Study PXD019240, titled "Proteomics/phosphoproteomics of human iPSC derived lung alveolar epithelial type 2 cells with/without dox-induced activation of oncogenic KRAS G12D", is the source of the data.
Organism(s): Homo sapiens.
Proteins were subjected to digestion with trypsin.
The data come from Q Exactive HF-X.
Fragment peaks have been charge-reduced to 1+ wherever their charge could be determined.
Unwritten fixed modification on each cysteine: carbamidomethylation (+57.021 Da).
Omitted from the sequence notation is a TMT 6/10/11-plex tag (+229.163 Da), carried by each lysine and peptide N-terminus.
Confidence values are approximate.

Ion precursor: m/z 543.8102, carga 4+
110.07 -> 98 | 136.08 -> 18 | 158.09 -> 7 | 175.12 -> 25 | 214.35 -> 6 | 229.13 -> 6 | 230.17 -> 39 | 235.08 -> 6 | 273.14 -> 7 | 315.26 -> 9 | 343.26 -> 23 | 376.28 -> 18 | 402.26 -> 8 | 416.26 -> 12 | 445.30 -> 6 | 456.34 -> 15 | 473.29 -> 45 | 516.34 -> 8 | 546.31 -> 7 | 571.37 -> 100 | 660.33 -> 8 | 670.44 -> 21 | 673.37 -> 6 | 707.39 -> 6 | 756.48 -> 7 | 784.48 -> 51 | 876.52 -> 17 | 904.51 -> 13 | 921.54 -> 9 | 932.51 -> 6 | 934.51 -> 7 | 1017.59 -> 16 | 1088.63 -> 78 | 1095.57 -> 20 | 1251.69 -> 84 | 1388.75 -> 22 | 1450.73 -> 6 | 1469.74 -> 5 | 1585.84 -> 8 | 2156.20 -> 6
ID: LIDVNHYAKDEVAAR
Probability correct: 0.99
Other candidates: nothing close
Error: +0.6 ppm
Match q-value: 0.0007
Protein: Spectrin alpha chain, non-erythrocytic 1 (SPTAN1, Q13813)
Position in protein: 638-652
Organism: Homo sapiens
Precursor neutral mass: 2171.212 Da
Ion assignments: 571.37: b(3); 110.07: H immonium; 1251.69: y(9); 1088.63: y(8); 784.48: b(5); 473.29: int(KD); 230.17: intact tag; 175.12: y(1); 343.26: b(1); 1388.75: y(10); 670.44: b(4); 136.08: Y immonium; 1017.59: y(7); 456.34: b(2); 904.51: b(6)-17; 416.26: y(4); 315.26: a(1); 921.54: b(6); 660.33: y(6); 756.48: a(5); 158.09: y(1)-17; 673.37: int(AKDE); 229.13: y(2)-17; 707.39: int(YAKD); 445.30: int(KD-28)